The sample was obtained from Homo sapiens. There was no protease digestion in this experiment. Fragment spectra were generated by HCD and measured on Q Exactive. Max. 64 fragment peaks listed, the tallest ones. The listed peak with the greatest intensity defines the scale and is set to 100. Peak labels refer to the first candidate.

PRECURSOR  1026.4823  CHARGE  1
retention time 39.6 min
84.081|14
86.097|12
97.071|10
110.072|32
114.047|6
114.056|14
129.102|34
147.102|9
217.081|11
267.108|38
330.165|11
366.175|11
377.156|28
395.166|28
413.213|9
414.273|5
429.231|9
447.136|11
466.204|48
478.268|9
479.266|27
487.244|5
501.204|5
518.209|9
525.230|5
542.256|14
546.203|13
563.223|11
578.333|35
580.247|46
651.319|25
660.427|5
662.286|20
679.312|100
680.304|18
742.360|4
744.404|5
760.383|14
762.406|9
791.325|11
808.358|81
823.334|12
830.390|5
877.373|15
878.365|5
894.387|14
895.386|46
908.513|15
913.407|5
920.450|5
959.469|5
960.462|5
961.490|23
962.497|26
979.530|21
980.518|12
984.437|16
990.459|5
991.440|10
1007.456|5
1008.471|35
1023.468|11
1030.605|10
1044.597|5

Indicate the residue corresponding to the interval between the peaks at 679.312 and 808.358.
A gap of 129.046 fits glutamate (E), residue mass 129.043.

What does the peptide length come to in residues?
9 residues long.

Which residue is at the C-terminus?
Leucine or isoleucine, L/I.

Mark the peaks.
760.38 = y_7, 267.11 = b_2, 395.17 = b_3, 466.20 = b_4, 580.25 = b_5, 679.31 = b_6, 808.36 = b_7, 895.39 = b_8, 330.17 = y_3-18, 429.23 = y_4-18, 563.22 = b_5-17, 662.29 = b_6-17, 791.33 = b_7-17, 877.37 = b_8-18, 878.37 = b_8-17, 651.32 = a_6, 1008.47 = p-18, 217.08 = internal ES, 413.21 = internal QANV, 86.10 = L/I immonium, 110.07 = H immonium

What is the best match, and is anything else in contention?
HEQANVESL 0.99

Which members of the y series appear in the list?
y7.

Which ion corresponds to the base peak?
Peak m/z 679.312 -> b_6: the first 6 residues (HEQANV), charge 1+.

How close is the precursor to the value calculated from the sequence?
The deviation from the calculated m/z of 1026.4851 is -2.7 ppm.